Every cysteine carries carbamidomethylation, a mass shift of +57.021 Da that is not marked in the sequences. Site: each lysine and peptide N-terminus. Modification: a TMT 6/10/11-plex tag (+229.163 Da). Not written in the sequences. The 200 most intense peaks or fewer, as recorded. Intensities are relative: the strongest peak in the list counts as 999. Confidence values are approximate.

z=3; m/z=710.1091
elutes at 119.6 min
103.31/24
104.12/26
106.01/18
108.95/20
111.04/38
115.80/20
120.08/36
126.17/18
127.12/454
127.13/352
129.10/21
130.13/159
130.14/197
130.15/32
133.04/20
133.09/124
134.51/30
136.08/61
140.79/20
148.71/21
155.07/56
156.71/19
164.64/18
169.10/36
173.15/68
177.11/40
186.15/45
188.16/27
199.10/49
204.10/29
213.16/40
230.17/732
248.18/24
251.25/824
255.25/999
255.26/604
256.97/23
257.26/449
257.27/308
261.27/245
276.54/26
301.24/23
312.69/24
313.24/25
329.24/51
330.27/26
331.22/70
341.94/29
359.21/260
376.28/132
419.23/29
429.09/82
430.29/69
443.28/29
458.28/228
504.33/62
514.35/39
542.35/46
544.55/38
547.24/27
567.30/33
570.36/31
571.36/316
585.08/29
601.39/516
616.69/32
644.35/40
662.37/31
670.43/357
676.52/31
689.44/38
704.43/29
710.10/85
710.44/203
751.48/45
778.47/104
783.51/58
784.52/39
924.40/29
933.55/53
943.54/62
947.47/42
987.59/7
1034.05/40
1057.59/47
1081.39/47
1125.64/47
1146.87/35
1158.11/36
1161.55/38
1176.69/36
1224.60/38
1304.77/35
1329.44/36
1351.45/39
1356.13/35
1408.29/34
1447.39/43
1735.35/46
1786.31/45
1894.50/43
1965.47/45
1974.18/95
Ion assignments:
376.28: y1 +K
504.33: y2 +Q
601.39: y3 +P
359.21: b1 +E
458.28: b2 +V
571.36: b3 +L
670.43: b4 +V
783.51: b5 +L
943.54: b6 +C
1057.59: b7 +N
331.22: a1
430.29: a2
704.43: precursor-NH3^3
710.10: precursor^3
133.04: immonium C(cam)
230.17: whole tag
127.12: tag reporter
127.13: tag reporter
130.13: tag reporter
130.14: tag reporter
710.44: precursor^3 M+1
784.52: b5 M+1
Putative peptide: EVLVLCNLKPQK (confidence 0.99)
Calculated monoisotopic mass: 2127.3058 Da
Explained intensity: 42%
Backbone bonds with an ion: 10 of 11
Source protein: Tyrosine--tRNA ligase (A0A3Q2FZ91)
Organism: Cyprinodon variegatus

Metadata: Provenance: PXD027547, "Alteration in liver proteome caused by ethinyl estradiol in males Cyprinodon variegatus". Taxon: Cyprinodon variegatus. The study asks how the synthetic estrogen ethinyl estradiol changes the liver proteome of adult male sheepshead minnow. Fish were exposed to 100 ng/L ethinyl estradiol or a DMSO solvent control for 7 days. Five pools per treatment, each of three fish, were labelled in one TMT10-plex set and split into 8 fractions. Recorded for this sample: run type: fraction series; material: liver; sex: male; TMT mix: 5 ethinyl estradiol 100 ng/L pools and 5 solvent control (DMSO) pools; time: 7 days exposure. Proteins were digested with trypsin. Data acquired on LTQ Orbitrap Elite.